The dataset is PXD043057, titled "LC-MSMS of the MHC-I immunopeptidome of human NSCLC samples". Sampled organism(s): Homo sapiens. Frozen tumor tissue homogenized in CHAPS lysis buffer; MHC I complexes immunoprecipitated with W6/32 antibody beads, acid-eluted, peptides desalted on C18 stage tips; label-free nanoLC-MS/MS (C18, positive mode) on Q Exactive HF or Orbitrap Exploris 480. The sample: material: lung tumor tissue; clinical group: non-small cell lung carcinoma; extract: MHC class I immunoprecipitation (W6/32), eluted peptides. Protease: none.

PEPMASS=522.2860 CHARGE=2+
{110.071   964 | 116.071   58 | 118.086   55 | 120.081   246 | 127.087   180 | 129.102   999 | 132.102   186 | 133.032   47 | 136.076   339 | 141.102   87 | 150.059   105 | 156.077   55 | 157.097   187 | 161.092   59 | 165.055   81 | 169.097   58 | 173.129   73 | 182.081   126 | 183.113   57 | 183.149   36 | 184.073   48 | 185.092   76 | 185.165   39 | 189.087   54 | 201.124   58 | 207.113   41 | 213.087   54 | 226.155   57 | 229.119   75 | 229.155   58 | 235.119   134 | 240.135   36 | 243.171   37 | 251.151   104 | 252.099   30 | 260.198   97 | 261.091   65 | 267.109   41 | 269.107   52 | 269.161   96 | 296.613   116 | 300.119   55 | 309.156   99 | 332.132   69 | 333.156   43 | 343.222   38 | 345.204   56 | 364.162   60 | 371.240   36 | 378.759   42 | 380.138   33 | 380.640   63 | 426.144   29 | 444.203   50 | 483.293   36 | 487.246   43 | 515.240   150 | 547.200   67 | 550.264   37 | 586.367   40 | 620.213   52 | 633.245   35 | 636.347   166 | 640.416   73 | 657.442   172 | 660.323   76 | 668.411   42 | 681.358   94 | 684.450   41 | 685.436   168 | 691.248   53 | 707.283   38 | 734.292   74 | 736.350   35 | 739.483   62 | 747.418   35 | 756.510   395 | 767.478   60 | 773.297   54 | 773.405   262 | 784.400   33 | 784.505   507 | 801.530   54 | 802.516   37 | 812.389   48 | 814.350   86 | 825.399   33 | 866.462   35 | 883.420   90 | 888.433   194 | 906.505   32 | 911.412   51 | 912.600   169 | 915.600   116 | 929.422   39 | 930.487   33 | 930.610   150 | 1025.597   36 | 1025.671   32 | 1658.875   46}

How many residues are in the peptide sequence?
Its length is 9 residues.

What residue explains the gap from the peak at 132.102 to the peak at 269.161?
A gap of 137.059 fits histidine (H), residue mass 137.059.

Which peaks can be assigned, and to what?
132.102: y1 +L; 269.161: y2 +H; 681.358: y6; 906.505: y8 +PK; 235.119: b2 +HP; 251.151: y2-H2O; 240.135: y4-H2O^2+; 345.204: b3-H2O; 110.071: Imm-H

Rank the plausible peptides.
1. HPKPSDLHL: 95%

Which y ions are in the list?
y1, y2, y6 and y8.

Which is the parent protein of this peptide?
DNA-directed RNA polymerase II subunit RPB1 (POLR2A, P24928), residues 432 to 440.

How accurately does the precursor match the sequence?
The theoretical value, m/z 522.2853, yields a relative error of +1.4 ppm.

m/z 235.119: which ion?
You are looking at b2 at m/z 235.119, which corresponds to the first 2 residues (HP), charge 1+.